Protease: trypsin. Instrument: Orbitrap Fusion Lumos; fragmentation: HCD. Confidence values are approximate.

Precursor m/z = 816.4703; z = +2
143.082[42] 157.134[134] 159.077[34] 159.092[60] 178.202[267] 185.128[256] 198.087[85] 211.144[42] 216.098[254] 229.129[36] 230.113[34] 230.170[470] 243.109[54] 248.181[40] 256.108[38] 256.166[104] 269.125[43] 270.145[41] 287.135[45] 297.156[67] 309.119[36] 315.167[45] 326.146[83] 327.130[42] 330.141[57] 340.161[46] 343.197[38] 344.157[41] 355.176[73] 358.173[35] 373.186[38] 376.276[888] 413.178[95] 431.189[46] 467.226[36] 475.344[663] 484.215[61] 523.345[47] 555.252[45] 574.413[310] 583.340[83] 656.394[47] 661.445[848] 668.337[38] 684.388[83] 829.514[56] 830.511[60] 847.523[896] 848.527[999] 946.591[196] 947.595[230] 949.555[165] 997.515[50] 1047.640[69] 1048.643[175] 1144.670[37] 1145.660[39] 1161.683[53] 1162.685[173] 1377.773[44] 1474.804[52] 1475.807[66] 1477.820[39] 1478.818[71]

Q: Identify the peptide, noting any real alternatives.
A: IAASQNTVWSVVK(+229.16) (confident, 99%)

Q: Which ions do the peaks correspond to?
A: 847.523 y5; 376.276 y1; 661.445 y4; 475.344 y2; 230.170 tag ion; 574.413 y3; 185.128 b2; 216.098 internal SQ; 947.595 y6 isotope; 946.591 y6; 157.134 a2; 256.166 b3; 198.087 internal SQ-H2O; 326.146 internal QNT-H2O; 355.176 internal VWS-H2O; 1047.640 y7; 297.156 internal NTV-H2O; 159.092 imm W; 830.511 y5-H2O isotope; 330.141 internal SQN; 829.514 y5-H2O; 243.109 internal QN; 1161.683 y8; 431.189 internal SQNT; 287.135 internal ASQ; 315.167 internal NTV; 269.125 internal ASQ-H2O; 143.082 internal AA; 344.157 internal QNT; 343.197 b4; 373.186 internal VWS; 668.337 b7-H2O; 358.173 internal AASQ; 230.113 internal AAS; 159.077 internal AS

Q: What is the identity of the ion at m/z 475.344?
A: Assignment for m/z 475.344: y2, i.e. the last 2 residues (VK), charge 1+.

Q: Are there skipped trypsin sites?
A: Count: 0.